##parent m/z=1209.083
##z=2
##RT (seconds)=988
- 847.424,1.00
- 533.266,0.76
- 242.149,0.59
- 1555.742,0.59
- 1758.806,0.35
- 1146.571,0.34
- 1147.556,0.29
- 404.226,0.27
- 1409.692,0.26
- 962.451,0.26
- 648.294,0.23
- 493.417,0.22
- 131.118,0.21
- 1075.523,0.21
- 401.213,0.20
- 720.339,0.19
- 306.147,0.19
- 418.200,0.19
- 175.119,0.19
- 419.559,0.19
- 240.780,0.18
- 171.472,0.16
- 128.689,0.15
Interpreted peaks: {"175.12": "y1", "404.23": "y3", "533.27": "y4", "648.29": "y5", "847.42": "y7", "962.45": "y8", "1146.57": "y10", "1555.74": "y13", "242.15": "b2"}
Putative peptide: IQFGTLSDFFDALDKADETQR (confidence 99%)
Calculated monoisotopic mass: 2416.1547 Da
Intensity explained: 58%

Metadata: Conditions of this sample: material: cells. Protease: trypsin. Analysis was carried out on Orbitrap Fusion Lumos.